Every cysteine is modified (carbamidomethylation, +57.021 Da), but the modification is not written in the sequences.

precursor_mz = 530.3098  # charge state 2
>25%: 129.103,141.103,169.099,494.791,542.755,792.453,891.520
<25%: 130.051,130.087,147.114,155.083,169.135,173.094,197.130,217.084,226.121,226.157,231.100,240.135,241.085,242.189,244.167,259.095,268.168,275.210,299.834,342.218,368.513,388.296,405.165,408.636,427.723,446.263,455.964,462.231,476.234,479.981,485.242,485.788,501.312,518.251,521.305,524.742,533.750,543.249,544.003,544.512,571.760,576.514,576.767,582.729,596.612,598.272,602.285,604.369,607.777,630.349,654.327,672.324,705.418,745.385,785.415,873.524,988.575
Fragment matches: 147.114 = y_1+ +K; 275.210 = y_2+ +K; 388.296 = y_3+ +L; 604.369 = y_5+ +SE; 705.418 = y_6+ +T; 792.453 = y_7+ +S; 891.520 = y_8+ +V; 446.263 = y_8++; 988.575 = y_9+ +P; 494.791 = y_9++; 169.099 = b_2+ +AP; 268.168 = b_3+ +V; 672.324 = b_7+; 785.415 = b_8+ +L; 129.103 = y_1-H2O+; 130.087 = y_1-NH3+; 485.788 = y_9-H2O++; 141.103 = a_2+; 521.305 = parent-H2O++; 169.135 = internal PV-CO; 197.130 = internal PV; 217.084 = internal SE; 242.189 = internal LK; 405.165 = internal STSE
First choice: APVSTSELKK (99%)
Modified residues: none | Calculated monoisotopic mass: 1058.5972 Da | Error: +7.4 ppm | Backbone bonds with an ion: 8 of 9 | Protein match: Tyrosine-protein kinase BTK (BTK, Q06187) | Location: 209-218 | Observed mass: 1058.605 Da

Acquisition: Species of origin: Homo sapiens. Acquired with HCD fragmentation.